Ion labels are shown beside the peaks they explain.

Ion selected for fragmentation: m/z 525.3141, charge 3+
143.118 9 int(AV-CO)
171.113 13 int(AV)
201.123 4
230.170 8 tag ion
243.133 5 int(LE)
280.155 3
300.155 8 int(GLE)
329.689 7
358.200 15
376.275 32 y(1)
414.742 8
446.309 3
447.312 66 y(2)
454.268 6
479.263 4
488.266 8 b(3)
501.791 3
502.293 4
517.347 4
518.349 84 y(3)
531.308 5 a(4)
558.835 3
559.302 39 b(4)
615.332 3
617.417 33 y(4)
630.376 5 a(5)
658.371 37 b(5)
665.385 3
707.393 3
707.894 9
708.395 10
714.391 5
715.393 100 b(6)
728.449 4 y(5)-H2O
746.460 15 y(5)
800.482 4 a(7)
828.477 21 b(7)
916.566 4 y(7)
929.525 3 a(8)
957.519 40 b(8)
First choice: (tmt)-SGNAVGLEVAAK(tmt) 99%
Molecular formula: C63[13C]8H122N16[15N]2O21
Explained intensity: 85%
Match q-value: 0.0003
Protein: Mitochondrial outer membrane protein porin (CTHT_0063120, G0SEB1)
Position in protein: 213-224
Neutral mass: 1572.920 Da

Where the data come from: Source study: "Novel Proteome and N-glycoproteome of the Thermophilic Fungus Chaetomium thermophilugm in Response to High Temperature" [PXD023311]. Sample from Thermochaetoides thermophila. Sample details: strain: CGMCC 3.17990; material: mycelium; medium: CCM medium; time: 3 days growth; temperature: 30, 50 and 55 °C mixed in one TMT set; fraction: 4. Protease for the digest: trypsin. These are HCD spectra acquired on Q Exactive Plus.